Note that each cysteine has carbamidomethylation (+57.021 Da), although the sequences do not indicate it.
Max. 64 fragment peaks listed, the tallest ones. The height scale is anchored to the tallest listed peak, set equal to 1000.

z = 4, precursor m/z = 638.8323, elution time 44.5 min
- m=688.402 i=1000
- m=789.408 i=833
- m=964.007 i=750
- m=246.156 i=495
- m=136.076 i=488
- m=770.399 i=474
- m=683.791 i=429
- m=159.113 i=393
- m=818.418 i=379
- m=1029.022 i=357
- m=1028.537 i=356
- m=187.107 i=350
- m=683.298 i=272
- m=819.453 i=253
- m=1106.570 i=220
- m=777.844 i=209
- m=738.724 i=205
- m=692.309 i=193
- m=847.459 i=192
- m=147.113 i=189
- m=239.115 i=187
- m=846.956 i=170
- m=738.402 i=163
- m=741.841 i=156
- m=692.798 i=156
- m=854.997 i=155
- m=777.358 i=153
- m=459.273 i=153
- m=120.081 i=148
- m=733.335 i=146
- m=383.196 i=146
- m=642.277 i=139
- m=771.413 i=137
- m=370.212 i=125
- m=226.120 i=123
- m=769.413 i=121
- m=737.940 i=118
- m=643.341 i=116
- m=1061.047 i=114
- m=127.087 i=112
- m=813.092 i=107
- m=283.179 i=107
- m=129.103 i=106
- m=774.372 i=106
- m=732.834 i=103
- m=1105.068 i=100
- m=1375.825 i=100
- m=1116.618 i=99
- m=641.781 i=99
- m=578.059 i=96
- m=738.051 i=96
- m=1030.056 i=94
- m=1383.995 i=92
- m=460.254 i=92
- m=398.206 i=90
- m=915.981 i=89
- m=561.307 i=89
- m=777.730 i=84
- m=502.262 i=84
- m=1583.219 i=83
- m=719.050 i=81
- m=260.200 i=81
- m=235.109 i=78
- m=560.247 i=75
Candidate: VSGPGVEPHGVLREVTTEFTVDAR, probability 0.90
Elemental formula: C111H178N32O37
Calculated mass: 2551.3031 Da
Order taken from the database: P8-H9, G10-F19, V21-D22, A23-R24
Peak labels:
- m=688.402 i=1000 (?)
- m=789.408 i=833 (y22+++)
- m=964.007 i=750 (y17++)
- m=246.156 i=495 (y2+)
- m=136.076 i=488 (?)
- m=770.399 i=474 (y21+++)
- m=683.791 i=429 (?)
- m=159.113 i=393 (a2+)
- m=818.418 i=379 (y23+++)
- m=1029.022 i=357 (?)
- m=1028.537 i=356 (y18++)
- m=187.107 i=350 (b2+)
- m=683.298 i=272 (?)
- m=819.453 i=253 (?)
- m=1106.570 i=220 (y20++)
- m=777.844 i=209 (?)
- m=738.724 i=205 (?)
- m=692.309 i=193 (?)
- m=847.459 i=192 (y15++ isotope)
- m=147.113 i=189 (?)
- m=239.115 i=187 (?)
- m=846.956 i=170 (y15++)
- m=738.402 i=163 (?)
- m=741.841 i=156 (?)
- m=692.798 i=156 (?)
- m=854.997 i=155 (?)
- m=777.358 i=153 (?)
- m=459.273 i=153 (?)
- m=120.081 i=148 (imm F)
- m=733.335 i=146 (?)
- m=383.196 i=146 (internal PGVE)
- m=642.277 i=139 (?)
- m=771.413 i=137 (?)
- m=370.212 i=125 (a5+)
- m=226.120 i=123 (b3-H2O+)
- m=769.413 i=121 (?)
- m=737.940 i=118 (?)
- m=643.341 i=116 (?)
- m=1061.047 i=114 (?)
- m=127.087 i=112 (?)
- m=813.092 i=107 (?)
- m=283.179 i=107 (?)
- m=129.103 i=106 (?)
- m=774.372 i=106 (?)
- m=732.834 i=103 (?)
- m=1105.068 i=100 (?)
- m=1375.825 i=100 (?)
- m=1116.618 i=99 (?)
- m=641.781 i=99 (?)
- m=578.059 i=96 (?)
- m=738.051 i=96 (y20+++)
- m=1030.056 i=94 (?)
- m=1383.995 i=92 (?)
- m=460.254 i=92 (y4+)
- m=398.206 i=90 (b5+)
- m=915.981 i=89 (?)
- m=561.307 i=89 (y5+)
- m=777.730 i=84 (?)
- m=502.262 i=84 (?)
- m=1583.219 i=83 (?)
- m=719.050 i=81 (y19+++)
- m=260.200 i=81 (?)
- m=235.109 i=78 (?)
- m=560.247 i=75 (?)

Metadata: The sample was sourced from Homo sapiens. Digestion enzyme: trypsin. Fragmentation: HCD.